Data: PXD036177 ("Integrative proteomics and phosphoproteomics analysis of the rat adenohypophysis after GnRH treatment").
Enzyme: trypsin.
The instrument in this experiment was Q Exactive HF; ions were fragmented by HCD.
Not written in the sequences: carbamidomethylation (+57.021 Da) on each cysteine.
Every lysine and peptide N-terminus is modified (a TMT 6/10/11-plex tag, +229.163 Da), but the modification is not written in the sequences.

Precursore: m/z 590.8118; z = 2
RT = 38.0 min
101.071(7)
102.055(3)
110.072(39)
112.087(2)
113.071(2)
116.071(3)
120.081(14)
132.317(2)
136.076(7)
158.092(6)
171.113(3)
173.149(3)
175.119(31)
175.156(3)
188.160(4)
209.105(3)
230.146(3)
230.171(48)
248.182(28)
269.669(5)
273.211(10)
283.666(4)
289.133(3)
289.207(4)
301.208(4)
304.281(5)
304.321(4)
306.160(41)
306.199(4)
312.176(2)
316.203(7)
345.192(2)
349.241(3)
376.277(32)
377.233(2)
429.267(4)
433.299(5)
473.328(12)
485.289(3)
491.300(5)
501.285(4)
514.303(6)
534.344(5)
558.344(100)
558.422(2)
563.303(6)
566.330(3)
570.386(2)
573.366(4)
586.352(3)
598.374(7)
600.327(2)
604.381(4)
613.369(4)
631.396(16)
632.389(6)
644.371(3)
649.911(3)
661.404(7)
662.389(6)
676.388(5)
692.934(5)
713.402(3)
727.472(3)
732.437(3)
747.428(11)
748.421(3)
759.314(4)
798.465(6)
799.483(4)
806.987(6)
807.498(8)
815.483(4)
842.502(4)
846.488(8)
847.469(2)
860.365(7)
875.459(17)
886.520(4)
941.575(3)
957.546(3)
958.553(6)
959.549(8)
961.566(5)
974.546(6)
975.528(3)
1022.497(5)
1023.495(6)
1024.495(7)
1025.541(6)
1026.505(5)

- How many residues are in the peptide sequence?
  7 residues.

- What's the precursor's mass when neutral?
  A neutral mass of 1179.609 Da follows from (m/z − 1.00728) × 2.

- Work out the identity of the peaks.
  intact tag: 230.171
y2: 306.160
imm(H): 110.072
y1: 175.119
b5: 875.459
imm(F): 120.081
b2: 514.303
y1-NH3: 158.092
b3: 613.369
y2-NH3: 289.133
a1: 349.241
a5: 847.469
b1: 377.233
imm(R-NH3): 112.087

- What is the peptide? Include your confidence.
  #1 FHVFDMR [strong]

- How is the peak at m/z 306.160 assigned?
  m/z 306.160, ion y2, the last 2 residues (MR), charge 1+.

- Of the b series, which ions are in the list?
  b1, b2, b3 and b5.

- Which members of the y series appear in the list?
  y1 and y2.